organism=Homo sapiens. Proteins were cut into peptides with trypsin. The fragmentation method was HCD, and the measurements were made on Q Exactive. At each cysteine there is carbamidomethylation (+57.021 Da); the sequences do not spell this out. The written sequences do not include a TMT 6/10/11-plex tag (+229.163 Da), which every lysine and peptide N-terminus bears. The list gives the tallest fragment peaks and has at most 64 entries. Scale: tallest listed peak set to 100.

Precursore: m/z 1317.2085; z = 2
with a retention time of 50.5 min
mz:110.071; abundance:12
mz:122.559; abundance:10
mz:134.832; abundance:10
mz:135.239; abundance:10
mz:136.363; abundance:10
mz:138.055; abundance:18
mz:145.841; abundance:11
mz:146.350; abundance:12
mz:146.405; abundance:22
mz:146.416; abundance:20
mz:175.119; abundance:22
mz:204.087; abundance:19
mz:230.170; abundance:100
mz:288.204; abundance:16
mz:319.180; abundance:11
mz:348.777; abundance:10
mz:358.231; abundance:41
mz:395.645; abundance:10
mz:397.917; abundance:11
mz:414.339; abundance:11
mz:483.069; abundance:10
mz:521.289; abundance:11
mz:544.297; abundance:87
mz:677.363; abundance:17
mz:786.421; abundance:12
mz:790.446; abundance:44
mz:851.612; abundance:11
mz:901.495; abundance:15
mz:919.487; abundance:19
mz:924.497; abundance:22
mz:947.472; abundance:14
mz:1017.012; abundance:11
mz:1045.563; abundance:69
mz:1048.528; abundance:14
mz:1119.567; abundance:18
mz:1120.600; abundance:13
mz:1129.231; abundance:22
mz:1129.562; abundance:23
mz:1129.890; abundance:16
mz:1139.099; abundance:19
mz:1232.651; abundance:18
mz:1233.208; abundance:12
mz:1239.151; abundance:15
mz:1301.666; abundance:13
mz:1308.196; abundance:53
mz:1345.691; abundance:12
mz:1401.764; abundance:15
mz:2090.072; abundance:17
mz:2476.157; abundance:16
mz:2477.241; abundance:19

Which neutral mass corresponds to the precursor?
Subtract 1.00728 from the m/z and multiply the result by 2: 2632.402 Da.

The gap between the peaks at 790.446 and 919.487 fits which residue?
They sit 129.041 apart, and that matches glutamate (E) (residue mass 129.043).

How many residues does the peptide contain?
Length: 20 residues.

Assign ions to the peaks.
| m/z | ion |
|---|---|
| 175.119 | y1 +R |
| 677.363 | y7 |
| 790.446 | y8 +L |
| 919.487 | y9 +E |
| 1048.528 | y10 +E |
| 1119.567 | y11 +A |
| 1232.651 | y12 +L |
| 924.497 | y15^2+ +KEE |
| 1045.563 | y17^2+ +LE |
| 358.231 | b1 +Q |
| 544.297 | b3 +AD |
| 786.421 | b5 +LE |
| 1401.764 | b8 +KEE |
| 1308.196 | p-H2O^2+ |
| 230.170 | intact tag |

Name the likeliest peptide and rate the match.
QADLEKEELAEELASSLSGR
Chance of being right: 99%

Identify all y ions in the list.
y1, y7, y8, y9, y10, y11, y12, y15 and y17.

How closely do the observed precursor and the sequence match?
Error in ppm: +2.4 (calculated m/z 1317.2053).